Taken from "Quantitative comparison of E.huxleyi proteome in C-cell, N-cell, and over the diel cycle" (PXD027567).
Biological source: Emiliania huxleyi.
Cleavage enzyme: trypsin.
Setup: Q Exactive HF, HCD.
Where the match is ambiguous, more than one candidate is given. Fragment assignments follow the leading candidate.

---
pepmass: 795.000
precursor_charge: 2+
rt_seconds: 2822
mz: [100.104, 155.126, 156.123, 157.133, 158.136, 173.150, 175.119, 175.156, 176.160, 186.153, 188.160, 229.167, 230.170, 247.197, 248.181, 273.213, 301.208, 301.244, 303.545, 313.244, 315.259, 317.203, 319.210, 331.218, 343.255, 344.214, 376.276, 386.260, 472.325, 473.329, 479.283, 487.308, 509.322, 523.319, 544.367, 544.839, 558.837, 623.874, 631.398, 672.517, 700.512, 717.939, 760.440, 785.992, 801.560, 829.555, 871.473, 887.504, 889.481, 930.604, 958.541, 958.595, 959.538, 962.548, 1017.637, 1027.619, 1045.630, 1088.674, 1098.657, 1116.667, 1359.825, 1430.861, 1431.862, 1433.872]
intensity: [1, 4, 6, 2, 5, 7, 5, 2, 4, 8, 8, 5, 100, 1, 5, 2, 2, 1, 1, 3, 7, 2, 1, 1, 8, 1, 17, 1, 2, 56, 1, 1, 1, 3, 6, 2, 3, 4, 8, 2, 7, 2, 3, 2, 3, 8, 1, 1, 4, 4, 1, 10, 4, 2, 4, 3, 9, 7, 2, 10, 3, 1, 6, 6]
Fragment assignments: 230.17 whole tag | 315.26 a1 | 343.26 b1 | 376.28 y1 | 473.33 y2 | 487.31 int(K[+229.1629]E) | 523.32 b5++ | 544.37 y3 | 558.84 b6++ | 623.87 y7++ | 631.40 y4 | 672.52 a2 | 700.51 b2 | 760.44 y5 | 785.99 p-H2O++ | 801.56 a3 | 829.56 b3 | 871.47 y6-H2O | 889.48 y6 | 930.60 a4 | 958.60 b4 | 1017.64 a5 | 1027.62 b5-H2O | 1045.63 b5 | 1088.67 a6 | 1098.66 b6-H2O | 1116.67 b6
Likeliest peptide: [+229.1629]-LK[+229.1629]EESAPK[+229.1629]
How sure: 99%
Mods: a TMT 6/10/11-plex tag on the N-terminus, a TMT 6/10/11-plex tag on K2 and a TMT 6/10/11-plex tag on K8; Molecular formula: C63[13C]12H128N13[15N]3O20; Share of listed intensity explained: 72%; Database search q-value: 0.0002